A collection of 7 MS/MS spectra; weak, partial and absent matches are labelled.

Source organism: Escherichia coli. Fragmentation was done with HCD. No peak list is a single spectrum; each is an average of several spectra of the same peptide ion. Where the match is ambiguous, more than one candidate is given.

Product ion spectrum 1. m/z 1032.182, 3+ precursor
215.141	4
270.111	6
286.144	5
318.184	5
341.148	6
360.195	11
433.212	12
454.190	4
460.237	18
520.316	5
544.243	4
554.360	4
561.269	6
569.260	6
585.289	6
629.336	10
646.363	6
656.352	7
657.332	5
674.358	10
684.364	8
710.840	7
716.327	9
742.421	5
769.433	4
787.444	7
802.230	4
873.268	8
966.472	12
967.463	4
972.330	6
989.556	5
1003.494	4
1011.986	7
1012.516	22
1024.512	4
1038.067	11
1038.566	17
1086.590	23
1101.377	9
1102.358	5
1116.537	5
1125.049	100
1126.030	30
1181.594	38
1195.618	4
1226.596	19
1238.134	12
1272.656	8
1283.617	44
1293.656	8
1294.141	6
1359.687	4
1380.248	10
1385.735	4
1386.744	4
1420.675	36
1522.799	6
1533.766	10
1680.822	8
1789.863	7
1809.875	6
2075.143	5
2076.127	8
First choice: FGLDQLLPENVEFIHGPGCPVC(+57.02)VLPMGR
Confidence: fairly confident
Fragment matches:
460.24 → y4
433.21 → b4
674.36 → b6
787.44 → b7
656.35 → b6-H2O
561.27 → b5
646.36 → a6
318.18 → b3
657.33 → b6-NH3
769.43 → b7-H2O
544.24 → b5-NH3

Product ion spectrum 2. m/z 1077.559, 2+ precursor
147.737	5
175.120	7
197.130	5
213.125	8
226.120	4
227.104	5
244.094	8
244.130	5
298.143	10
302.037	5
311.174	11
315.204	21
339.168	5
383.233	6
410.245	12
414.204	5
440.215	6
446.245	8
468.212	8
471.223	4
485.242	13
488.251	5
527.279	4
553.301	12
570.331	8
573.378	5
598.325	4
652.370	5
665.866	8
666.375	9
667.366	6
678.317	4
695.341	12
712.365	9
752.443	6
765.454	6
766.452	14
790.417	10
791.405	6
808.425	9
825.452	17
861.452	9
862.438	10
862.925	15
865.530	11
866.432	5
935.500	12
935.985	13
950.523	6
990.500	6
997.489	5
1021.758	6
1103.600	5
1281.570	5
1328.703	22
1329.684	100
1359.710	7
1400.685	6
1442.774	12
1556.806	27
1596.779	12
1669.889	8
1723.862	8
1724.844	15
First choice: AGLNEINLPELQ(+0.98)AGSSIMPAK
Confidence: confident
Fragment matches:
1329.68 → y13
1556.81 → y15
315.20 → y3
825.45 → b8
485.24 → b5
1442.77 → y14
695.34 → b7-NH3
790.42 → y8
712.37 → b7
861.45 → y9
808.43 → b8-NH3
446.25 → y4
570.33 → a6
1669.89 → y16
244.09 → NE internal
468.21 → b5-NH3
990.50 → y10
339.17 → b4-NH3
414.20 → GLNE internal
1103.60 → y11
227.10 → PE internal
471.22 → NEIN internal
598.33 → b6

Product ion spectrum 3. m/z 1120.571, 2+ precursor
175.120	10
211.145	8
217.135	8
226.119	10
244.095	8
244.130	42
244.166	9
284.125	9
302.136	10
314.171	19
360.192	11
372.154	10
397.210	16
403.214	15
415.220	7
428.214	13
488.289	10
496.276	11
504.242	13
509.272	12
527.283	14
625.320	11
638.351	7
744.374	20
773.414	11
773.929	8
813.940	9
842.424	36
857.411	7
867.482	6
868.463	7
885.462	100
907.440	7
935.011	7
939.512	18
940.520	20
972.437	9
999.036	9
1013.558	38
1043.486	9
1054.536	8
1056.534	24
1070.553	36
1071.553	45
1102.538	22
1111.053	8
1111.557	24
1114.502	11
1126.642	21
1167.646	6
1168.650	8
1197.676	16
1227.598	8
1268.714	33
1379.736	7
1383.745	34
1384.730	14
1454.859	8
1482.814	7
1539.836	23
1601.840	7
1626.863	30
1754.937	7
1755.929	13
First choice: AGDQIQ(+0.98)SGVDAAIKPGNTLPMR
Confidence: confident
Fragment matches:
885.46 → y8
244.13 → SGV internal
1013.56 → y9
1383.75 → y13
1268.71 → y12
1626.86 → y16
1056.53 → y20^2+
1111.56 → precursor-H2O^2+
1539.84 → y15
1126.64 → y10
1197.68 → y11
403.21 → y3
1384.73 → y13 iso1
1755.93 → y17
1114.50 → b12
372.15 → b4
226.12 → SGV-H2O internal
175.12 → y1
813.94 → y16^2+
999.04 → y19^2+
1043.49 → b11
972.44 → b10
244.10 → b3
211.15 → LP internal
1227.60 → b13
935.01 → y18^2+
1482.81 → y14
857.41 → b9

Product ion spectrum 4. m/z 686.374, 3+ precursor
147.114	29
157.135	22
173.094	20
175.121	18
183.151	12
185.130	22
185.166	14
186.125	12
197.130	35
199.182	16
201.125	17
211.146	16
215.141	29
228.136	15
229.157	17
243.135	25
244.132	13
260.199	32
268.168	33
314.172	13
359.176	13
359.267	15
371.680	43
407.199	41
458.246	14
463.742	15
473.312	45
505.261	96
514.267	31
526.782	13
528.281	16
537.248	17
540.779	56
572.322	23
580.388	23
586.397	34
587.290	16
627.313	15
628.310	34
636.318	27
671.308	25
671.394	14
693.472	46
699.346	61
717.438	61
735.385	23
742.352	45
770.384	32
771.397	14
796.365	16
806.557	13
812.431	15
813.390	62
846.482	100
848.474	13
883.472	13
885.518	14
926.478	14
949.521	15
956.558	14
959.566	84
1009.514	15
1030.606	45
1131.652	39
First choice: (+43.01)-AGNKGAEAALTALEMINVLK
Confidence: fairly confident
Competing matches: AGNK(+43.01)GAEAALTALEMINVLK [doubtful]
Too few site-determining ions to place the modification firmly.
Fragment matches (best match):
846.48 → y7
505.26 → b11-H2O^2+
959.57 → y8
813.39 → b9
717.44 → y6
540.78 → b12-H2O^2+
1030.61 → y9
473.31 → y4
742.35 → b8
371.68 → b8^2+
407.20 → b9^2+
1131.65 → y10
197.13 → LT-H2O internal
586.40 → y5
260.20 → y2
514.27 → b11^2+
147.11 → y1
215.14 → LT internal
243.14 → LE internal
185.13 → AL internal
157.14 → AL-CO internal
173.09 → TA internal
796.37 → b9-NH3
228.14 → IN internal
463.74 → b10^2+
1009.51 → b11-H2O
359.27 → y3
926.48 → b10
458.25 → MINV internal
359.18 → MIN internal
314.17 → ALE internal
186.13 → KG internal

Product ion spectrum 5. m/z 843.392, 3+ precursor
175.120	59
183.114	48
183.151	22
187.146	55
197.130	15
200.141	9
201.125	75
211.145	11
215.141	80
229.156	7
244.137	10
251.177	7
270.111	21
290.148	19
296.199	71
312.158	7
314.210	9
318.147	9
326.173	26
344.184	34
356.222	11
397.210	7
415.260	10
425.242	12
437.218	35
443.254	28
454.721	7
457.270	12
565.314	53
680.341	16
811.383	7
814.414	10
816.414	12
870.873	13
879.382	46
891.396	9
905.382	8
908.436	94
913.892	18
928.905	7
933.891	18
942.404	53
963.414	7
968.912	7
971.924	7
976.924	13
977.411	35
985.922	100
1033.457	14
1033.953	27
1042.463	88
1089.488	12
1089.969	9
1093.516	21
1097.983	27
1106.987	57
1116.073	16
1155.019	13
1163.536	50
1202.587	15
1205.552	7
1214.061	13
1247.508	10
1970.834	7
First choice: VTLELSGCPIDANGFCPMDKFDR
Confidence: fairly confident
Fragment matches:
908.44 → y7
201.13 → b2
296.20 → b3-H2O
175.12 → y1
565.31 → y4
183.11 → b2-H2O
437.22 → y3
344.18 → TLE internal
443.25 → b4
326.17 → PID internal
290.15 → y2
680.34 → y5
425.24 → b4-H2O
457.27 → TLEL internal
356.22 → LEL internal
415.26 → a4
314.21 → b3
397.21 → PIDA internal
811.38 → y6
454.72 → y7^2+

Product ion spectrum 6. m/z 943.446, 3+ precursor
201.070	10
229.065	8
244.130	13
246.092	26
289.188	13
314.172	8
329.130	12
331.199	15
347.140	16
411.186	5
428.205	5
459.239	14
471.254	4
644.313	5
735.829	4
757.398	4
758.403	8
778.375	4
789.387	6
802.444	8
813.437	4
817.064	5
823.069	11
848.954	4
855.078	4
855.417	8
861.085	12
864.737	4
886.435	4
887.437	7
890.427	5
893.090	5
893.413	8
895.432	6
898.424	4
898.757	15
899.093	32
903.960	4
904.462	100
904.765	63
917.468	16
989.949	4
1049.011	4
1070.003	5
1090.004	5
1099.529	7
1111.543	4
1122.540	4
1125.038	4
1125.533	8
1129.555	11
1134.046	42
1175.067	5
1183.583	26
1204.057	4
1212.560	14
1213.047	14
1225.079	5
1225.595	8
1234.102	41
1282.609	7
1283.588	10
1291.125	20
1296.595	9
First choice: MNTVC(+57.02)THC(+57.02)QAINRIPDDRIEDAAK
Confidence: fairly confident
Fragment matches:
904.46 → y16-NH3^2+
246.09 → b2
347.14 → b3
917.47 → y8
459.24 → y8^2+
289.19 → y3
329.13 → b3-H2O
1129.56 → y10
1225.60 → y11-NH3
229.07 → b2-NH3
802.44 → y7
848.95 → y15^2+
1111.54 → y10-H2O
1204.06 → b20-H2O^2+
813.44 → y14^2+

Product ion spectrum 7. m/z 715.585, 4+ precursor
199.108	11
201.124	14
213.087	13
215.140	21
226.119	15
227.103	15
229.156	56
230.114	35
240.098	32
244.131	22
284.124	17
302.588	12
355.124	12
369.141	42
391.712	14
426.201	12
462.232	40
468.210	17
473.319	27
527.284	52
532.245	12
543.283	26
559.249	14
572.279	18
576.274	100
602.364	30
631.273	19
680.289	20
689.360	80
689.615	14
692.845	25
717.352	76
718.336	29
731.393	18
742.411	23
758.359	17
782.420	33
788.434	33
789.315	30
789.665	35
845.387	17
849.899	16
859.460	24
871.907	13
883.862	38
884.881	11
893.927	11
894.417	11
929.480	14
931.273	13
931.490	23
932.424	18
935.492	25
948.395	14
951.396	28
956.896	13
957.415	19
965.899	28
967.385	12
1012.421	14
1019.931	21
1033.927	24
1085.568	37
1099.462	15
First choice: EQEVYMGEIPLM(+15.99)TDNGTFVINGTER
Confidence: tentative
Competing matches: EQEVYM(+15.99)GEIPLMTDNGTFVINGTER [doubtful]
Too few site-determining ions to place the modification firmly.
Fragment matches (best match):
576.27 → y5
689.36 → y6
369.14 → b3-H2O
462.23 → y4
230.11 → a2
788.43 → y7
240.10 → b2-H2O
935.49 → y8
631.27 → b5-H2O
468.21 → b4-H2O
948.40 → b8-H2O
559.25 → y5-NH3